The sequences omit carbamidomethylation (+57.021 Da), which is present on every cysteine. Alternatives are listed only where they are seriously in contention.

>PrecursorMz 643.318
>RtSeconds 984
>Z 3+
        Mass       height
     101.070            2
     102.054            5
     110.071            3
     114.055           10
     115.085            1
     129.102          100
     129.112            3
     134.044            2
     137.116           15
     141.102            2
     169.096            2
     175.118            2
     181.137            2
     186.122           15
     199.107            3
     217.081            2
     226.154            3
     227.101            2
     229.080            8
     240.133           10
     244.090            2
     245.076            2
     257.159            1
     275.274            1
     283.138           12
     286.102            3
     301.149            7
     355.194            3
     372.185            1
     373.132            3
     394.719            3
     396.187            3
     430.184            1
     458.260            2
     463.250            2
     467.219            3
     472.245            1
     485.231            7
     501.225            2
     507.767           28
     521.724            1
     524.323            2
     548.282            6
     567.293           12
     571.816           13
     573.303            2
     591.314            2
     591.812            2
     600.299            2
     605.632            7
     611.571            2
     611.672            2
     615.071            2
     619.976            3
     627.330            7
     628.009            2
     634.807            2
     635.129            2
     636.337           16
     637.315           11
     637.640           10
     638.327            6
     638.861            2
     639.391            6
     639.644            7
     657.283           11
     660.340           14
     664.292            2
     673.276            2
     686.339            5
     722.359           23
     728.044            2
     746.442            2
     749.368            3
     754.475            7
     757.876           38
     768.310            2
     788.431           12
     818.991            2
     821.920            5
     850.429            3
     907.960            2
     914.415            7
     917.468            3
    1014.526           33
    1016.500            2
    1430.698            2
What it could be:
* [Acetyl]-ADGKAGDEKPEKSQRAGAA	0.99
Modified residues: acetylation on the N-terminus
Calculated monoisotopic mass: 1926.9395 Da
Explained intensity: 61%
From protein: PEST proteolytic signal-containing nuclear protein (PCNP, Q8WW12)
Taxon: Homo sapiens
Residues the ladder does not order: G6-D7, Q14-A19
Ion assignments:
- 101.070: imm. Q
- 102.054: imm. E
- 114.055: b1
- 129.112: imm. R
- 186.122: internal GK
- 199.107: internal PE-CO
- 217.081: internal DE-CO
- 226.154: internal KP
- 227.101: internal PE
- 229.080: b2
- 244.090: internal AGD
- 245.076: internal DE
- 257.159: internal GKA
- 286.102: b3
- 301.149: internal DGK
- 355.194: internal EKP
- 372.185: internal DGKA
- 373.132: internal AGDE
- 394.719: y8²⁺
- 396.187: b4-H2O
- 467.219: b5-H2O
- 485.231: b5
- 507.767: y10²⁺
- 548.282: y16³⁺
- 567.293: y17³⁺
- 571.816: y11²⁺
- 573.303: y6
- 605.632: y18³⁺
- 627.330: y12-H2O²⁺
- 634.807: b12²⁺
- 636.337: y12²⁺
- 637.315: precursor-H2O³⁺
- 637.640: precursor-NH3³⁺
- 657.283: b7
- 660.340: y7
- 722.359: y14²⁺
- 749.368: y15-NH3²⁺
- 757.876: y15²⁺
- 768.310: b8-H2O
- 788.431: y8
- 821.920: y16²⁺
- 850.429: y17²⁺
- 907.960: y18²⁺
- 914.415: b9
- 917.468: y9
- 1014.526: y10

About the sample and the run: The analysed material came from Homo sapiens. The sample: material: cell lysate; method: SILAC, Q Exactive; silac pair: MCF-10A vs MCF-7. Fragmentation used: HCD.